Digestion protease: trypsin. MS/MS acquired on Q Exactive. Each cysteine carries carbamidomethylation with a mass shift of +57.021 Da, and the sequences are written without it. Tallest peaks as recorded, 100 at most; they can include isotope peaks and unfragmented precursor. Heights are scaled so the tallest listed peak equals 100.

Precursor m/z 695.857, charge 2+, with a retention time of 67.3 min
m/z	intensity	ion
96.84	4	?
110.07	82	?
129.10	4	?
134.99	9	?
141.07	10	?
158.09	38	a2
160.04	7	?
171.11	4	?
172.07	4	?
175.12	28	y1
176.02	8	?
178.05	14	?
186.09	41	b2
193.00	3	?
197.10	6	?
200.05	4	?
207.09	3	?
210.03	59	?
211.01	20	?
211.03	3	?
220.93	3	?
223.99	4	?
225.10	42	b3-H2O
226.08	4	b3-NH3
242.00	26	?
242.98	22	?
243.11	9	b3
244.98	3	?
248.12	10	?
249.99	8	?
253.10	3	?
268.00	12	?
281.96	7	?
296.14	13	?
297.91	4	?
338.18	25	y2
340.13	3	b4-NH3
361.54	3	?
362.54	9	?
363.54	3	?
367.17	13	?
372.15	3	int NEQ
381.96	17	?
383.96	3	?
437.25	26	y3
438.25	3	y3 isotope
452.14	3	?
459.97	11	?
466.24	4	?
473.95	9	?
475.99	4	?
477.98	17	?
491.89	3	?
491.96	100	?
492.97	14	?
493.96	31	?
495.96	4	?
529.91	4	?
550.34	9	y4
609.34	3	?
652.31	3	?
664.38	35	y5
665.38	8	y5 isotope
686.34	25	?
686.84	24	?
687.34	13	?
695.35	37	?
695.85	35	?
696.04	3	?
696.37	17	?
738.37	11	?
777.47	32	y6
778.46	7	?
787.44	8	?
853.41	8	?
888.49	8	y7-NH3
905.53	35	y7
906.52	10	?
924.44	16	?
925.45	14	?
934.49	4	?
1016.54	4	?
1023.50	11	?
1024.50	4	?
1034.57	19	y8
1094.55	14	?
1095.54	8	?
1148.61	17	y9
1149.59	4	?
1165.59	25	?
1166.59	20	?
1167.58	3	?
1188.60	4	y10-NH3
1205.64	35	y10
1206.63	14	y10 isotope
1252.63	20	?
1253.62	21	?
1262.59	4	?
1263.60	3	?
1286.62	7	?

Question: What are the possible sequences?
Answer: NAGNEQLNIVYR - 0.99